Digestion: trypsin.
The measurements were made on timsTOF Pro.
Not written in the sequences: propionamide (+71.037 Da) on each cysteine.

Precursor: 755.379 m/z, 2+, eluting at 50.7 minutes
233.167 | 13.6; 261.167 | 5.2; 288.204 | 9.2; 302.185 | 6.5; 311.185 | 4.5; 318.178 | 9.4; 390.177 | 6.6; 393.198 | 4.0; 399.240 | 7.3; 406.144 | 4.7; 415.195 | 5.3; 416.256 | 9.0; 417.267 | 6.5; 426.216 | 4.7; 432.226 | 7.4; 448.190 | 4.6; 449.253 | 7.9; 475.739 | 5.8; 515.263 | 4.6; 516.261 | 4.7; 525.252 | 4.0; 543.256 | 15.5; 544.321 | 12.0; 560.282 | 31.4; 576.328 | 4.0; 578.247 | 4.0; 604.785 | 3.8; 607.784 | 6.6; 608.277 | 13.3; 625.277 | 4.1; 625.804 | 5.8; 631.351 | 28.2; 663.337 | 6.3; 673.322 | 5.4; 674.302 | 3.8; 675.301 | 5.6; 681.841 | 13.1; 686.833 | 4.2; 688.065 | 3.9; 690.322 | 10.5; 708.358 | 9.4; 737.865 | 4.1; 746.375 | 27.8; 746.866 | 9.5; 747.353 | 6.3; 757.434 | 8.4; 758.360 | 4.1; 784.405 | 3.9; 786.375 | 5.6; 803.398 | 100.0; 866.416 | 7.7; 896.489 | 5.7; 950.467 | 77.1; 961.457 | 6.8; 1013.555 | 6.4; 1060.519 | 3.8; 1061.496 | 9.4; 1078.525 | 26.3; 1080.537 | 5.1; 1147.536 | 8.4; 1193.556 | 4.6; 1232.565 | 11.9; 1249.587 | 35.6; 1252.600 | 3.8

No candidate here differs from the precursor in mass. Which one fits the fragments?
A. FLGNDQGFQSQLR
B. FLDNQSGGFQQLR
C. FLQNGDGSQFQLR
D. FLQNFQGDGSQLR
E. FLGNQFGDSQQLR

Choose E, FLGNQFGDSQQLR. b and y ions matched to peaks: 9 for A, 5 for B, 8 for C, 4 for D and 14 for E.

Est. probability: 99%
Fragment ions: {"233.167": "a2", "288.204": "y2", "318.178": "b3", "390.177": "internal-NQF", "393.198": "y7-H2O^2", "399.240": "y3-NH3", "415.195": "b4-NH3", "416.256": "y3", "432.226": "b4", "475.739": "y8^2", "543.256": "b5-NH3", "544.321": "y4", "560.282": "b5", "631.351": "y5", "673.322": "y12-NH3^2", "681.841": "y12^2", "690.322": "b6-NH3", "746.375": "y6", "746.866": "precursor-NH3^2", "747.353": "b7-NH3", "786.375": "y7-NH3", "803.398": "y7", "950.467": "y8", "1060.519": "y9-H2O", "1061.496": "y9-NH3", "1078.525": "y9", "1232.565": "y11-NH3", "1249.587": "y11"}